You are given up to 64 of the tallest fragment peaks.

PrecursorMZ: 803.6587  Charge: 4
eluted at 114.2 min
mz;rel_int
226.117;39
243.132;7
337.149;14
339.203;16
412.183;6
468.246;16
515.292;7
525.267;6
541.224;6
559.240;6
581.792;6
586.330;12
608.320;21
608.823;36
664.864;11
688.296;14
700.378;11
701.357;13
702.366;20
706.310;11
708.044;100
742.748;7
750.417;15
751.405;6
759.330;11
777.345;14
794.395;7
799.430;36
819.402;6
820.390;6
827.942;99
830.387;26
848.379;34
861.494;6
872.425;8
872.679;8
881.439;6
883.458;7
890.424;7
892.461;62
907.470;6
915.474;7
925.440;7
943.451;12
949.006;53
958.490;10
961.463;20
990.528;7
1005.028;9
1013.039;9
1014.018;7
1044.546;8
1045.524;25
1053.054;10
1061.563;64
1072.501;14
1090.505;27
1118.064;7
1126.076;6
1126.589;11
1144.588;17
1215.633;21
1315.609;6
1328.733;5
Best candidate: AAEGTEFAALEPQLEGPTALAVSKEDATAPAR
Chance of being right: 99%
Theoretical neutral mass: 3210.6045 Da | Matched intensity: 81% | Bond coverage: 21 of 31 | Measured neutral mass: 3210.606 Da
Fragment annotation: 226.117 is PQ internal, 243.132 is LE internal, 339.203 is PQL internal, 412.183 is b5-18, 468.246 is LEPQ internal, 515.292 is y5, 525.267 is PQLEG internal, 541.224 is b6-18, 559.240 is b6, 586.330 is y6, 608.320 is y12^2, 664.864 is y13^2, 688.296 is b7-18, 700.378 is y14^2, 701.357 is y7, 706.310 is b7, 708.044 is y21^3, 759.330 is b8-18, 777.345 is b8, 799.430 is y16^2, 827.942 is y17^2, 830.387 is y8, 848.379 is b9, 883.458 is y18-18^2, 892.461 is y18^2, 943.451 is b10-18, 949.006 is y19^2, 958.490 is y9, 961.463 is b10, 1013.039 is y20^2, 1045.524 is y10, 1053.054 is y21-17^2, 1061.563 is y21^2, 1072.501 is b11-18, 1090.505 is b11, 1126.076 is y22^2, 1126.589 is y11-18, 1144.588 is y11, 1215.633 is y12, 1315.609 is b13, 1328.733 is y13

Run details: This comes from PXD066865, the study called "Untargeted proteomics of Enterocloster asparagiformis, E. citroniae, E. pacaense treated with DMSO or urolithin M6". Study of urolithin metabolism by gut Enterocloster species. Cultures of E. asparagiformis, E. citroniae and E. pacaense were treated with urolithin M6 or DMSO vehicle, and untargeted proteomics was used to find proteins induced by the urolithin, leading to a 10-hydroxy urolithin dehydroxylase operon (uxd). The sample: material: cell lysate; treatment: vehicle (DMSO); time: 4 h. Peptides were produced with trypsin as the protease. The data come from Orbitrap Fusion.